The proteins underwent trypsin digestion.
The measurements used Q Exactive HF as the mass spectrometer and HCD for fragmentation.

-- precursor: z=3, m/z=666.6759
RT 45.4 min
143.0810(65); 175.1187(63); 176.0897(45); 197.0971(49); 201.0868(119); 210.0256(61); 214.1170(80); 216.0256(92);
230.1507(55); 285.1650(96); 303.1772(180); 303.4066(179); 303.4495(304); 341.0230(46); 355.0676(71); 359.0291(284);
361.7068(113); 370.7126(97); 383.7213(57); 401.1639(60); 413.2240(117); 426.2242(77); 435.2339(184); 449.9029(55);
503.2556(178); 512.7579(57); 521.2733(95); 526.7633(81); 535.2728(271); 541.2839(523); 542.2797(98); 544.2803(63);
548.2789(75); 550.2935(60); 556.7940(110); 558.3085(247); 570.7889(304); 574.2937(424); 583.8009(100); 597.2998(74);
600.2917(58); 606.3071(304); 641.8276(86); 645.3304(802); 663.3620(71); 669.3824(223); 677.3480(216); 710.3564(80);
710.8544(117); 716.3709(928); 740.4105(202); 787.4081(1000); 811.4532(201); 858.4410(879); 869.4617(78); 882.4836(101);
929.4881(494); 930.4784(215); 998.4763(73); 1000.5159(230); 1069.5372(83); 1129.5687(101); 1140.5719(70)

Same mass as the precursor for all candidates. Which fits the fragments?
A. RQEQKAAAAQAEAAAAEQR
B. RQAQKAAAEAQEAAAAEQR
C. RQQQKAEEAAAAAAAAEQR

C, sequence RQQQKAEEAAAAAAAAEQR.

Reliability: 0.99
Fragment matches: internal AA at 143.0810, y1 at 175.1187, internal AE at 201.0868, internal AAA at 214.1170, b2 at 285.1650, y2 at 303.1772, b6-H2O(2+) at 361.7068, b6(2+) at 370.7126, internal AEEA at 401.1639, b3 at 413.2240, b7-H2O(2+) at 426.2242, b7(2+) at 435.2339, y4 at 503.2556, b9-NH3(2+) at 526.7633, b9(2+) at 535.2728, b4 at 541.2839, b10(2+) at 570.7889, y5 at 574.2937, b11-H2O(2+) at 597.2998, b11(2+) at 606.3071, b12(2+) at 641.8276, y6 at 645.3304, b5 at 669.3824, b13(2+) at 677.3480, y7 at 716.3709, b6 at 740.4105, y8 at 787.4081, y9 at 858.4410, b7 at 869.4617, y10 at 929.4881, y11 at 1000.5159, b9 at 1069.5372, y12 at 1129.5687, b10 at 1140.5719